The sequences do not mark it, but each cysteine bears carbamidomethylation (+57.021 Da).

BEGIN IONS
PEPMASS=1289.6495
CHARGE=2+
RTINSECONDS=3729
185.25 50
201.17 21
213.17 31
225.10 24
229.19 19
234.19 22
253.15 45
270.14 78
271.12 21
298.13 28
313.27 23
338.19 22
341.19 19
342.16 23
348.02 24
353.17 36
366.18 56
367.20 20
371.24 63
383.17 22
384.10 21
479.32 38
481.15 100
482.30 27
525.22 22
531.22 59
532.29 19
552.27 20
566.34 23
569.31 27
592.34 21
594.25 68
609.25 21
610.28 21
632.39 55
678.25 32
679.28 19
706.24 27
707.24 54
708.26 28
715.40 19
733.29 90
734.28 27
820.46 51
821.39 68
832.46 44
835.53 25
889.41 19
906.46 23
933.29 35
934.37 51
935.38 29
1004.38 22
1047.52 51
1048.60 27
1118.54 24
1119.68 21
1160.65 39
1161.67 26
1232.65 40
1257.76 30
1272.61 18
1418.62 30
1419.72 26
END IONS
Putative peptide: IVGAPMHDLLLWNNATVTTCHSK
P(correct): 99%
Runners-up: nothing close
Modified residues: only the fixed ones
Chemical formula: C113H180N32O33S2
Calculated mass: 2577.2832 Da
Matched intensity: 55%
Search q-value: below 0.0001
Taxon: Homo sapiens
Neutral mass: 2577.284 Da
Annotated peaks: [(185.25, "a2"), (213.17, "b2"), (234.19, "y2"), (270.14, "b3"), (313.27, "a4"), (341.19, "b4"), (353.17, "y3-18"), (371.24, "y3"), (531.22, "y4"), (532.29, "y4 isotope"), (552.27, "b6-17"), (569.31, "b6"), (632.39, "y5"), (706.24, "b7"), (715.40, "y6-18"), (733.29, "y6"), (734.28, "y6 isotope"), (821.39, "b8"), (832.46, "y7"), (906.46, "a9"), (933.29, "y8"), (934.37, "b9"), (935.38, "b9 isotope"), (1004.38, "y9"), (1047.52, "b10"), (1048.60, "b10 isotope"), (1118.54, "y10"), (1160.65, "b11"), (1161.67, "b11 isotope"), (1232.65, "y11"), (1418.62, "y12"), (1419.72, "y12 isotope")]

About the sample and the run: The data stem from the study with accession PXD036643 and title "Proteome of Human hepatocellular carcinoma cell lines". The sample derives from Homo sapiens. Cells lysed in T-PER with sonication, FASP trypsin digestion, high-pH reversed-phase tip fractionation into six fractions; nanoLC C18 80-min gradient on Orbitrap Fusion Lumos, DDA with HCD and ion-trap MS2. Recorded for this sample: run type: fraction series; strain: HCCLM3; material: cultured cells; health: hepatocellular carcinoma; medium: DMEM with 10% fetal bovine serum; extract: whole-cell lysate tryptic peptides, high-pH reversed-phase fractionated; fraction: 1. Digested with trypsin. Fragmented using HCD. Low-resolution MS/MS; allow 0.5 m/z on fragment masses.